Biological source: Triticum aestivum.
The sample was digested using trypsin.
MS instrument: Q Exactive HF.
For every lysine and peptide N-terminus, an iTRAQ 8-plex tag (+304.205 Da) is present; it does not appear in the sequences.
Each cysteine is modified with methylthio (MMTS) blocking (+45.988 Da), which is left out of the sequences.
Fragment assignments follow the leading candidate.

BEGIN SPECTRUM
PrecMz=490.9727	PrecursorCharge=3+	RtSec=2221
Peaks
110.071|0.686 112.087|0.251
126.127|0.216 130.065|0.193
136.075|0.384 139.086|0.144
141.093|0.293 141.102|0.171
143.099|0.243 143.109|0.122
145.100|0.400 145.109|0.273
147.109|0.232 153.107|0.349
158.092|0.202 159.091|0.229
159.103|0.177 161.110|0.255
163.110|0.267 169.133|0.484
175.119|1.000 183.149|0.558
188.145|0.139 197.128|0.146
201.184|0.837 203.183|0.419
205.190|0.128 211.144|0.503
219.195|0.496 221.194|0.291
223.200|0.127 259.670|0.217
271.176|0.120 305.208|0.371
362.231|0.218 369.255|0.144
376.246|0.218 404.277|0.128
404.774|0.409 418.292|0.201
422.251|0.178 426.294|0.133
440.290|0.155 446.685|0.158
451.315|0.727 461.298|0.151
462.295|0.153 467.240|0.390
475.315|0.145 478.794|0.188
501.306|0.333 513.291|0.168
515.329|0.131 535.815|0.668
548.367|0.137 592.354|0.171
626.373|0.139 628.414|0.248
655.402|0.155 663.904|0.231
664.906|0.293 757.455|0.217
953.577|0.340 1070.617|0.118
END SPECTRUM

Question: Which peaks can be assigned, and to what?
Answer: 175.12: y1; 515.33: y4; 628.41: y5; 757.46: y6; 953.58: y8; 362.23: b1; 259.67: b2++; 422.25: b5++; 478.79: b6++; 1070.62: b7; 535.82: b7++; 592.35: b8++; 158.09: y1-NH3; 271.18: y2-NH3; 501.31: b2-NH3; 112.09: imm. R-NH3

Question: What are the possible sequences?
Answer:
#1 GRPVELNLIR | almost certain

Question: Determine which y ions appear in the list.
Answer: y1, y4, y5, y6 and y8.